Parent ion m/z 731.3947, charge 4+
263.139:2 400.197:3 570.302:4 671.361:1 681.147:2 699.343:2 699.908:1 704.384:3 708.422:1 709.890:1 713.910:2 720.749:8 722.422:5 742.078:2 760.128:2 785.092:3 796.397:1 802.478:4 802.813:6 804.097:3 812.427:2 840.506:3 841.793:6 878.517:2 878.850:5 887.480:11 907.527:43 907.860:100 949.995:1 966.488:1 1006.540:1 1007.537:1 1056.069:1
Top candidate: N(+0.98)HVSGLIDAPEKIESPPILVIEGLHPF (confidence 0.60) / none of these (confidence 0.40)
Fragment assignments:
263.139 → y2
400.197 → y3
570.302 → y5
671.361 → b19^3
699.343 → y6
704.384 → b20^3
742.078 → b21^3
785.092 → b22^3
796.397 → b15^2
804.097 → b23^3
812.427 → y7
841.793 → b24^3
887.480 → b25^3
949.995 → b18^2
1006.540 → b19^2
1056.069 → b20^2

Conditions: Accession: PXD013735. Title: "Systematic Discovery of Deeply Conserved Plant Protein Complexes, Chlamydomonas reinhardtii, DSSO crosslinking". The sample was sourced from Chlamydomonas reinhardtii. Co-fractionation and crosslinking mass spectrometry to discover conserved protein complexes in Chlamydomonas reinhardtii. A native cell extract was separated by size exclusion chromatography. Each fraction was crosslinked with DSSO and digested with trypsin or chymotrypsin, and each digest was run twice. Recorded for this sample: run type: fraction series; strain: UTEX 90; material: whole-cell native extract; treatment: DSSO crosslinking (0.5 mM, 1 hour); extract: size exclusion chromatography fraction of native extract; fraction: SEC fraction 19. Cleaved with chymotrypsin. Fragmentation was carried out by CID, with Orbitrap Fusion Lumos as the instrument.